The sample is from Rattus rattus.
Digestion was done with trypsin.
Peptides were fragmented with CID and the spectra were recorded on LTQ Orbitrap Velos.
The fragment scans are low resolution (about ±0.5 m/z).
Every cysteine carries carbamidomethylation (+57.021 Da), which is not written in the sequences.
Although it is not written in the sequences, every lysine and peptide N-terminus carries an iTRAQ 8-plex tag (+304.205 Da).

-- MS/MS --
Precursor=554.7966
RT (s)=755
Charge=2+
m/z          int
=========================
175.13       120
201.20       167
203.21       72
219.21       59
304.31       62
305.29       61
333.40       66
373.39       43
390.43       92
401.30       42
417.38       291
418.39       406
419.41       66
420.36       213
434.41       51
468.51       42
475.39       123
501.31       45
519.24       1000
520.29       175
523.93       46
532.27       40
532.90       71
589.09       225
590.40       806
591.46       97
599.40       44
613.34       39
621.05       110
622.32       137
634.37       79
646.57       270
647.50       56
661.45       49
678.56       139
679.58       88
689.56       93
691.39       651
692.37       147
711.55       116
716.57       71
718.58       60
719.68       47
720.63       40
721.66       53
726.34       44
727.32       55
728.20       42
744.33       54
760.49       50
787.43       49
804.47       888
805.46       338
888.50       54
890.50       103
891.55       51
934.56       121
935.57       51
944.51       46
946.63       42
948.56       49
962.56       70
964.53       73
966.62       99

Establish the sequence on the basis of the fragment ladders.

The precursor ion at m/z 554.7966 carries charge 2+, so its neutral mass is 1107.579 Da.

Reading the y ions from the C-terminus, with water plus a proton (19.018) as the start:
y1 175.13: +156.11 = R
y2 304.31: +129.18 = E
y4 519.24: +214.93 = tentatively N + T, or Q + S, order unknown
y5 634.37: +115.13 = D
y6 691.39: +57.02 = G
Delta (MH+ - last y): 417.20 = L/I with the terminal +304.21

b ions read from the N-terminal end; the starting point is a proton (1.007):
b1 418.39: +417.38 = L/I with the terminal +304.21
b2 475.39: +57.00 = G
b3 590.40: +115.01 = D
b? 934.56: +344.16 = residues not identified by this step
Delta mass, final b ion to full peptide (MH+ minus water): 156.02 = R

Result: LGD(214.93 Da)ER, incomplete where a mass is shown. Leu and Ile weigh the same, so both are written L.

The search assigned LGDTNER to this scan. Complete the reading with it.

TN weighs 215.091, for the gap of 214.93.
Peptide mass: 1107.583 Da (calculated).

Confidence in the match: secure, 98%
Peaks accounted for:
* 175.13 = y1
* 304.31 = y2
* 390.43 = a1
* 401.30 = y3-NH3
* 418.39 = b1
* 419.41 = b1+i
* 475.39 = b2
* 501.31 = y4-H2O
* 519.24 = y4
* 520.29 = y4+i
* 590.40 = b3
* 591.46 = b3+i
* 634.37 = y5
* 691.39 = y6
* 692.37 = y6+i
* 787.43 = b5-H2O
* 934.56 = b6
* 935.57 = b6+i